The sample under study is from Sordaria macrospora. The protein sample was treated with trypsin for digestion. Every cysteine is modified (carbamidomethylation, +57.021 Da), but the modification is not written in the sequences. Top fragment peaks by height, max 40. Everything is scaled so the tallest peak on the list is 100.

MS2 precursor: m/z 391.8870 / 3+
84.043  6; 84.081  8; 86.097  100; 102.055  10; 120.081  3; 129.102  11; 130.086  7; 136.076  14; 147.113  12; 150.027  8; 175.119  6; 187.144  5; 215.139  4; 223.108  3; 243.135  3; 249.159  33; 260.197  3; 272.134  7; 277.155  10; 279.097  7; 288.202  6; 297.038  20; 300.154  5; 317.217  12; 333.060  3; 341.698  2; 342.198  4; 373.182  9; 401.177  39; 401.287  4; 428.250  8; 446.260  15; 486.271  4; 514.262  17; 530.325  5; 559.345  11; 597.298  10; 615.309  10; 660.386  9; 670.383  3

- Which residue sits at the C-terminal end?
  Lysine (K)

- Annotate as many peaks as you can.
  86.097 (imm. L/I); 401.177 (b3); 514.262 (b4); 446.260 (y4); 317.217 (y3); 147.113 (y1); 559.345 (y5); 129.102 (y1-18); 615.309 (b5); 597.298 (b5-18); 102.055 (imm. E); 660.386 (y6); 373.182 (a3); 84.081 (imm. K-17); 428.250 (y4-18); 130.086 (y1-17); 272.134 (b2); 84.043 (imm. E-18); 300.154 (internal-LEG); 187.144 (internal-LT-28); 215.139 (internal-LT); 243.135 (internal-EL); 260.197 (y2)

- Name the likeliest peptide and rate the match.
  RDELTLEGLK
Posterior probability: 99%

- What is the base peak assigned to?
  It is imm. L/I at m/z 86.097: the immonium ion of leucine or isoleucine.

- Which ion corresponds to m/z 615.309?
  m/z 615.309 is b5: the first 5 residues (RDELT), charge 1+.

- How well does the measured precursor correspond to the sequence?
  The error is -0.8 ppm, given a calculated m/z of 391.8873.